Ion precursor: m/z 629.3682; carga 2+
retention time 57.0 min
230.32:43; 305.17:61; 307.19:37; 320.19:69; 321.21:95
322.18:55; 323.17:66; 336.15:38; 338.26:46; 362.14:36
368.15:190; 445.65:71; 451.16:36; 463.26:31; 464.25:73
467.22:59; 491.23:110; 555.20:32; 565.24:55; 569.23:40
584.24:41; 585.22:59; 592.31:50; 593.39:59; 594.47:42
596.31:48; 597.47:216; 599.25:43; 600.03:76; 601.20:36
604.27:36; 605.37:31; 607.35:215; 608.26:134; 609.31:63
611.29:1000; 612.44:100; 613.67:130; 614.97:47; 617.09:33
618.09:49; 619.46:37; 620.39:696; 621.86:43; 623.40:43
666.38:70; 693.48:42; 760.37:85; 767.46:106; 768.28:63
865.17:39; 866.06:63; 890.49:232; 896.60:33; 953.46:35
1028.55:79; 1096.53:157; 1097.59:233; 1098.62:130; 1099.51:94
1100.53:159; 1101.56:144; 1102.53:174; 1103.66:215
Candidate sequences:
  (tmtpro)-GETGTGK(tmtpro), probability 0.45
Observed mass: 1256.722 Da
Interpreted peaks:
ion	m/z
b1	362.14
y1	451.16
a2	463.26
b2	491.23
precursor-H2O^2+	620.39
y4	666.38
y5	767.46
y5 isotope	768.28
y6	896.60

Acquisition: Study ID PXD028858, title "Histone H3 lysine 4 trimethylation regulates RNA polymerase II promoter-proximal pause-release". The origin of the sample is Mus musculus. The study asks how acute loss of H3K4me3, induced by auxin-triggered degradation of the SET1/COMPASS subunit DPY30 in mouse embryonic stem cells, affects RNA polymerase II transcription. In this dataset the RNA polymerase II interactome is compared between DMSO-treated (0 h) and auxin-treated (8 h) DPY30-mAID cells, using RNA polymerase II and IgG immunoprecipitations quantified together by TMTpro multiplexing. Conditions of this sample: strain: E14 embryonic stem cells, DPY30-mAID; material: cells; extract: immunoprecipitate; mixed conditions: vehicle (DMSO) 0 h and auxin 8 h; anti-RNA polymerase II and IgG control pull-downs. Digest: trypsin. Measured on Orbitrap Fusion Lumos (CID). MS2 resolution: low (0.5 m/z tolerance).